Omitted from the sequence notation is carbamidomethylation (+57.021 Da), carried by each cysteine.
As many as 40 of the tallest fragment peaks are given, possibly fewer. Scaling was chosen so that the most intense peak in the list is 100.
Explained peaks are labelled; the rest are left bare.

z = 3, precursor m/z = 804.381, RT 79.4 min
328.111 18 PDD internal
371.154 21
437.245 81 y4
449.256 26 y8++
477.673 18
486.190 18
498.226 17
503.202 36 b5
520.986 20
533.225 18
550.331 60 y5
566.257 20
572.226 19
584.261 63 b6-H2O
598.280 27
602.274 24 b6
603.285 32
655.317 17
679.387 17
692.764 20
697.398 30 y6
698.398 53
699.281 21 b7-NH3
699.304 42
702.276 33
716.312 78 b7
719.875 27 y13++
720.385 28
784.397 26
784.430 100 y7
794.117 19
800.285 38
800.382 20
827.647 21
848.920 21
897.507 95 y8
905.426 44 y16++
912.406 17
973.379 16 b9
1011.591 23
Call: ATENSVNPCPDDTLISFLPLAH 0.90
Calculated mass: 2410.1475 Da
Share of listed intensity explained: 54%
Bonds covered: 9 of 21
Termini: one end was not made by the enzyme
Residues whose order the peaks leave open: A1-S5, P8-C9, P10-L14, P19-H22

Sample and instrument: The proteins had been digested by trypsin. Tandem mass spectra were obtained on timsTOF Pro.